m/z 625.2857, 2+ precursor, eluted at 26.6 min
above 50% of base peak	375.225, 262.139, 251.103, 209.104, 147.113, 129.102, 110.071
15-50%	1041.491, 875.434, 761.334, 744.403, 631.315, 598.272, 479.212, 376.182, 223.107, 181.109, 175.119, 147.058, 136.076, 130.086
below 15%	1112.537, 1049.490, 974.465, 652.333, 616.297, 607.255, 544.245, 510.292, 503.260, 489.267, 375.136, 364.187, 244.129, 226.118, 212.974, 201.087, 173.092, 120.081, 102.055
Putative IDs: {"AEC(+71.04)MLQQAER": "good, 90%"}
Elemental formula: C49H84N16O18S2 | Monoisotopic mass: 1248.5591 Da | Matched intensity: 16% | Bonds covered: 6 of 9 | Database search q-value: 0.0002 | Order not shown by the fragments: A1-E2, Q7-E9
Assigned peaks: 102.055 [immonium E], 173.092 [a2], 175.119 [y1], 201.087 [b2], 364.187 [y6-17^2+], 375.136 [b3], 503.260 [y4], 631.315 [y5], 744.403 [y6], 875.434 [y7], 1049.490 [y8]
Likely also present: HAAGNFYINDK, charge 2, m/z 625.30; its peaks: 147.113 [y1], 209.104 [b2], 262.139 [y2], 376.182 [y3], 489.267 [y4], 598.272 [b6], 652.333 [y5], 761.334 [b7], 1112.537 [y10]

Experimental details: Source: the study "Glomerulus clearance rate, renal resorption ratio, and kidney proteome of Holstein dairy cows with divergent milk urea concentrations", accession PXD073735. The sample under study is from Bos taurus. Sample conditions: strain: German Holstein; material: kidney cortex and medulla; medium: total mixed ration, 15% crude protein. Cleaved with trypsin. Which instrument? Q Exactive HF.